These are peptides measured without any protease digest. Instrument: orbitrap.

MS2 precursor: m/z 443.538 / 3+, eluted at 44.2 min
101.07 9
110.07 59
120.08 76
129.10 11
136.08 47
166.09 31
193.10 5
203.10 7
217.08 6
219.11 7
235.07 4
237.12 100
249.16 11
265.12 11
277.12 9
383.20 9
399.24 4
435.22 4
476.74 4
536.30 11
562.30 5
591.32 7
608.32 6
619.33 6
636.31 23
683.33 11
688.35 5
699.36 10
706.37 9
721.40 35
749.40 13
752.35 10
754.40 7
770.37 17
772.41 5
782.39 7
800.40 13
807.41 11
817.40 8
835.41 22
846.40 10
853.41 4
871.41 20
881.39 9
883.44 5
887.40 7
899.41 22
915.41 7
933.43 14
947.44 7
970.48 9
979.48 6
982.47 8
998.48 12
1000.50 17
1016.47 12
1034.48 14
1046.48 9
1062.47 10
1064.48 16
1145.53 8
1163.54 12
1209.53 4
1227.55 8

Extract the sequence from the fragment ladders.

For precursor m/z 443.538 and charge 3+: neutral mass 1327.592 Da.

y series, C-terminal residue first, counted from water plus a proton (19.018):
y1 166.09: +147.07 = F
y? 1064.48: +898.39 = an unassigned stretch
y? 1227.55: +163.07 = Y
How far from the last y ion to MH+? 101.05 = T

Take a proton (1.007) as the start and read the b series from the N-terminus:
b2 265.12: +264.11 = a gap that fits T + Y (order open)
b? 800.40: +535.28 = an unassigned stretch
b? 947.44: +147.04 = M(+15.99)
b? 1034.48: +87.04 = S
Final b -> MH+ less water: 276.11 = a gap that fits E + F (order open)

Between the cleavages of b 1034.48 and y 166.09, by the precursor mass: 129.04 = E

So far the sequence reads TY(535.28 Da)M(+15.99)SEF, with masses in place of the unread parts.

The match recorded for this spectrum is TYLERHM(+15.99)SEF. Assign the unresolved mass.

- LERH: calculated 535.287, observed 535.28
Peptide mass: 1327.587 Da (calculated).

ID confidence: 0.99
What each peak is:
m/z 237.12: a2
m/z 120.08: immonium F
m/z 110.07: immonium H
m/z 136.08: immonium Y
m/z 166.09: y1
m/z 1064.48: y8
m/z 1034.48: b8
m/z 800.40: b6
m/z 1016.47: b8-H2O
m/z 1163.54: y9-CH4SO
m/z 265.12: b2
m/z 536.30: int LERH
m/z 277.12: y2-H2O
m/z 970.48: b8-CH4SO
m/z 1046.48: y8-H2O
m/z 1227.55: y9
m/z 782.39: b6-H2O
m/z 887.40: y7-CH4SO
m/z 947.44: b7
m/z 217.08: int SE
m/z 562.30: int YLER
m/z 772.41: a6
m/z 883.44: b7-CH4SO
m/z 399.24: int LER
m/z 1209.53: y9-H2O
m/z 235.07: int M(+15.99)S